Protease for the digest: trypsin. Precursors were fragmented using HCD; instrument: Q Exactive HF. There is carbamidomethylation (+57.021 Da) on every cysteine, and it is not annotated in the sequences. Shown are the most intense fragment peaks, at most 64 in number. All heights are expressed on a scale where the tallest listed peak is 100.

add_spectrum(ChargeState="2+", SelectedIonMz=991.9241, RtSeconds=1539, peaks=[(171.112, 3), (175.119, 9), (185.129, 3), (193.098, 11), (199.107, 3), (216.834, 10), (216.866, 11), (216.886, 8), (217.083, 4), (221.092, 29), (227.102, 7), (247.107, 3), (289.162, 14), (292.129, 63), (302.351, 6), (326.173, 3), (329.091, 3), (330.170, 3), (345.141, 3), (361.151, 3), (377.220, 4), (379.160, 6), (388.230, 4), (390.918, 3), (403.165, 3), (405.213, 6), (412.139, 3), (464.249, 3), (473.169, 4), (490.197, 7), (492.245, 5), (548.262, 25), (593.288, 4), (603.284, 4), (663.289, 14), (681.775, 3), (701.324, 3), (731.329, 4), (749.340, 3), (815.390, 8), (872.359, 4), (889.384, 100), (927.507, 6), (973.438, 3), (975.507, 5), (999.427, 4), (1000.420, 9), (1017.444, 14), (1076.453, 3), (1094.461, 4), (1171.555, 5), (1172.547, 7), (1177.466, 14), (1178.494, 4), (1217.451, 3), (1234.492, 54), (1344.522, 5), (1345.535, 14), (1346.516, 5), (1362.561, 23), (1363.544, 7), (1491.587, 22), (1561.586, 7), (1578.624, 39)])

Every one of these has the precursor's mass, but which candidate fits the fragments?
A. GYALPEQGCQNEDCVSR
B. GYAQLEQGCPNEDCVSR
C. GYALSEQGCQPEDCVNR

Option C.

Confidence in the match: firm, 99%
What each peak is: 175.119 -> y1 | 185.129 -> int(AL) | 193.098 -> a2 | 199.107 -> int(PE-CO) | 217.083 -> int(SE) | 221.092 -> b2 | 227.102 -> int(PE) | 289.162 -> y2 | 292.129 -> b3 | 345.141 -> int(SEQ) | 377.220 -> a4 | 388.230 -> y3 | 405.213 -> b4 | 464.249 -> a5 | 492.245 -> b5 | 548.262 -> y4 | 603.284 -> b6-H2O | 663.289 -> y5 | 681.775 -> y11^2 | 731.329 -> b7-H2O | 749.340 -> b7 | 872.359 -> y7-NH3 | 889.384 -> y7 | 999.427 -> y8-H2O | 1000.420 -> y8-NH3 | 1017.444 -> y8 | 1076.453 -> b10-H2O | 1094.461 -> b10 | 1177.466 -> y9 | 1234.492 -> y10 | 1345.535 -> y11-NH3 | 1362.561 -> y11 | 1491.587 -> y12 | 1561.586 -> y13-NH3 | 1578.624 -> y13